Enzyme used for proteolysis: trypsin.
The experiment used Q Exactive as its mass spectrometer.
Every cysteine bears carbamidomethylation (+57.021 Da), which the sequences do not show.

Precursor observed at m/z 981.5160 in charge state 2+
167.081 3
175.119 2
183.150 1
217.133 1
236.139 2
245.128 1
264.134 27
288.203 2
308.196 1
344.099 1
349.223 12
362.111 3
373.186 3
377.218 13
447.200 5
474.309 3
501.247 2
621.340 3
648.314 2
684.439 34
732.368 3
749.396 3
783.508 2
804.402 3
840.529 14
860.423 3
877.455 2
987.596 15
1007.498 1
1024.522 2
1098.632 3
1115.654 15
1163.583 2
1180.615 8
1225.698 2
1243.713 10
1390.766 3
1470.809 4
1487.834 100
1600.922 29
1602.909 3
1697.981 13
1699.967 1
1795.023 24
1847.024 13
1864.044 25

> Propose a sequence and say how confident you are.
S(ph)PPLPFQQFGVPLSVLR
Probability correct: 99%
Competing matches: none in contention

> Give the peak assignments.
* 167.081 = b_2-H3PO4
* 175.119 = y_1
* 217.133 = int PF-CO
* 245.128 = int PF
* 264.134 = b_3-H3PO4
* 288.203 = y_2
* 308.196 = int PPL
* 344.099 = b_3-H2O
* 362.111 = b_3
* 373.186 = int PFQ
* 377.218 = b_4-H3PO4
* 501.247 = int PFQQ
* 621.340 = b_6-H3PO4
* 648.314 = int PFQQF
* 684.439 = y_6
* 749.396 = b_7-H3PO4
* 783.508 = y_7
* 840.529 = y_8
* 877.455 = b_8-H3PO4
* 987.596 = y_9
* 1024.522 = b_9-H3PO4
* 1098.632 = y_10-NH3
* 1115.654 = y_10
* 1180.615 = b_11-H3PO4
* 1225.698 = y_11-H2O
* 1243.713 = y_11
* 1470.809 = y_13-NH3
* 1487.834 = y_13
* 1600.922 = y_14
* 1697.981 = y_15
* 1795.023 = y_16

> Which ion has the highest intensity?
mz=1487.834; ion=y_13; description=the last 13 residues (PFQQFGVPLSVLR), charge 1+

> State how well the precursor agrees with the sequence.
From the calculated m/z, 981.5161, an error of -0.1 ppm follows.